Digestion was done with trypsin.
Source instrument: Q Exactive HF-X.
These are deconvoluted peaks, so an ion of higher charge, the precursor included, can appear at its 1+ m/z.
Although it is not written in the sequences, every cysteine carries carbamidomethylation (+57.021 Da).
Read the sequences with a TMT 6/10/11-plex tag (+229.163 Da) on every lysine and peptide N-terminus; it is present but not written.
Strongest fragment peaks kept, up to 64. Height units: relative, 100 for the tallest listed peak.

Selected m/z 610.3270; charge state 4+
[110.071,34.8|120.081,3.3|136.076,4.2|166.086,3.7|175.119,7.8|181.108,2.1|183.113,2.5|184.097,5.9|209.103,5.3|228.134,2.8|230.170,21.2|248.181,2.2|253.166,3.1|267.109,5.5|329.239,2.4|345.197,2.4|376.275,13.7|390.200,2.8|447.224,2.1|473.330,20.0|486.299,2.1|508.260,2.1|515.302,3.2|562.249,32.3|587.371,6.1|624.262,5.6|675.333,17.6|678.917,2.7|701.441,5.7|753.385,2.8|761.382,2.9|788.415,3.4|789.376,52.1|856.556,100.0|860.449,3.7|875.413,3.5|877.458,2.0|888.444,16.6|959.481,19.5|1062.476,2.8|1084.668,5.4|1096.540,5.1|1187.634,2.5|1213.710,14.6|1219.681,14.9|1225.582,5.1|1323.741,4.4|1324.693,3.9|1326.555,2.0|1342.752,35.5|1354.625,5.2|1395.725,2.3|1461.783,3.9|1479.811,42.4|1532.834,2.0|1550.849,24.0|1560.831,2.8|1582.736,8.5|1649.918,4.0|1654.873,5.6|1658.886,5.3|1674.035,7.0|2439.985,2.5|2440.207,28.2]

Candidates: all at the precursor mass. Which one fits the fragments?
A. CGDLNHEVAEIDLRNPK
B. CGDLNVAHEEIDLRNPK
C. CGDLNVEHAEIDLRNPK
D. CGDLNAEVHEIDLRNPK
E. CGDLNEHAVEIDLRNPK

Choice B, CGDLNVAHEEIDLRNPK. Count of matched b and y ions: 16 for A, 22 for B, 18 for C, 16 for D and 16 for E.

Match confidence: almost certain
Identified fragments:
y5	856.56
b5	789.38
y10	1479.81
y9	1342.75
immonium H	110.07
b3	562.25
y11	1550.85
whole tag	230.17
y2	473.33
b7	959.48
b4	675.33
b6	888.44
y8	1213.71
y1	376.28
b12	1582.74
y3	587.37
int HE	267.11
y7	1084.67
int AH	209.10
b10	1354.63
b9	1225.58
b8	1096.54
y12	1649.92
a6	860.45
a5	761.38
b1	390.20
int LN	228.13
y6++	486.30
b2	447.22
int AH-CO	181.11
y11-H2O	1532.83